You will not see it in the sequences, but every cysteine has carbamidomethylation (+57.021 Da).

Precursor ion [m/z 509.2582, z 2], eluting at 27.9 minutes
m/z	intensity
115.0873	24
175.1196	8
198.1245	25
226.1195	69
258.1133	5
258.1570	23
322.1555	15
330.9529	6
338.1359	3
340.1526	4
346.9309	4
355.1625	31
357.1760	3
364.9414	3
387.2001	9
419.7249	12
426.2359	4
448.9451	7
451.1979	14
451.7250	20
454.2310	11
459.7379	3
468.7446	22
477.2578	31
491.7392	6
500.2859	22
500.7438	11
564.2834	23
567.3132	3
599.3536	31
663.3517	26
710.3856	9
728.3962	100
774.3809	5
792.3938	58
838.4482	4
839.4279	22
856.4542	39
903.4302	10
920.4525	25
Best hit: PQEVLEM[Oxidation]R
P(correct): 0.99
Other possibilities: none
Cleavages seen: 7 of 7
Protein: Beta-adducin (ADD2, P35612)
Location: 492-499
Species: Homo sapiens
Observed mass: 1016.502 Da
Order taken from the database: none
Labelled peaks: y1 at 175.1196, a2 at 198.1245, b2 at 226.1195, y2-CH4SO at 258.1570, y2 at 322.1555, b3-NH3 at 338.1359, b3 at 355.1625, QEV internal at 357.1760, y3-CH4SO at 387.2001, a4 at 426.2359, y3 at 451.1979, y7-H2O 2+ at 451.7250, b4 at 454.2310, p-CH4SO 2+ at 477.2578, y4-CH4SO at 500.2859, p-NH3 2+ at 500.7438, y4 at 564.2834, b5 at 567.3132, y5-CH4SO at 599.3536, y5 at 663.3517, y6-CH4SO at 728.3962, y6-H2O at 774.3809, y6 at 792.3938, y7-CH4SO at 856.4542, y7-NH3 at 903.4302, y7 at 920.4525

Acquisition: The sample is from Homo sapiens. Fragmented by HCD.